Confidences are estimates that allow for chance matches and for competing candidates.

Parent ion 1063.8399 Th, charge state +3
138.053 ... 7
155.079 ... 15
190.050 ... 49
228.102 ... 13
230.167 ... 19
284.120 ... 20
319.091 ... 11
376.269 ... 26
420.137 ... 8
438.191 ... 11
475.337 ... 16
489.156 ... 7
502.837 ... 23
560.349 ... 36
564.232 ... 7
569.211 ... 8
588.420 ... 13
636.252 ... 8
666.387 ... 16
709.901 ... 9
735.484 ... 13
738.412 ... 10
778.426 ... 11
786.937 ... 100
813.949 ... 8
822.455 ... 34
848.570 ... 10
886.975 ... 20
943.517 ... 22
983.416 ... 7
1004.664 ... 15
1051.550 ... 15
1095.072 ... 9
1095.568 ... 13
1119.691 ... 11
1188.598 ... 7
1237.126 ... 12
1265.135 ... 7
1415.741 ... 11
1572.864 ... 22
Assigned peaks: y12²⁺ 786.937 | b1 190.050 | y7²⁺ 560.349 | y13²⁺ 822.455 | y1 376.269 | y6²⁺ 502.837 | y12 1572.864 | y15²⁺ 943.517 | y14²⁺ 886.975 | int(PGE) 284.120 | intact tag 230.167 | y2 475.337 | y9²⁺ 666.387 | y17²⁺ 1051.550 | y6 1004.664 | int(GP) 155.079 | y4 735.484 | y3 588.420 | y18²⁺ 13C 1095.568 | int(PGPGE) 438.191 | y7 1119.691 | y12-NH3²⁺ 778.426 | b2 319.091 | y5 848.570 | y11²⁺ 738.412 | y10²⁺ 709.901 | y18²⁺ 1095.072 | y13-NH3²⁺ 813.949 | int(PGSPDD) 569.211 | b3 420.137 | b4-H2O 489.156 | y22²⁺ 1265.135
Likeliest peptide: [+42.0106]-M[+15.9949]ETSGPGPGESSELEAPGSPDDRLFLVK[+229.1629] - 99%
Mods: acetylation on the N-terminus, oxidation on M1 and a TMT 6/10/11-plex tag on K28; Chemical formula: C134[13C]4H218N33[15N]O50S; Calculated monoisotopic mass: 3188.5386 Da; Error: -12.8 ppm; Intensity explained: 90%; Bonds covered: 20 of 27; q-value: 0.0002; From protein: Transmembrane protein 242 (Tmem242, Q8VCR3); Residues: 1-28; Organism: Mus musculus; Residues the ladder does not order: S4-P6, G7-E10, S12-E13, P20-D21

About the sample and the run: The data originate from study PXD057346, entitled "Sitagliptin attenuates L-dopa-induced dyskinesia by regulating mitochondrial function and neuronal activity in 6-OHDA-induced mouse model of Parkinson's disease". The origin of the sample is Mus musculus. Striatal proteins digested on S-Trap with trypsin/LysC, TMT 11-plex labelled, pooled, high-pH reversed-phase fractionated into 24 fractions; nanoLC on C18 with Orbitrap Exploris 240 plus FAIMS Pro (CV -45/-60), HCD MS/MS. Proteolysis: trypsin. Mass spectrometer: Orbitrap Exploris 240. Fragmentation method: HCD.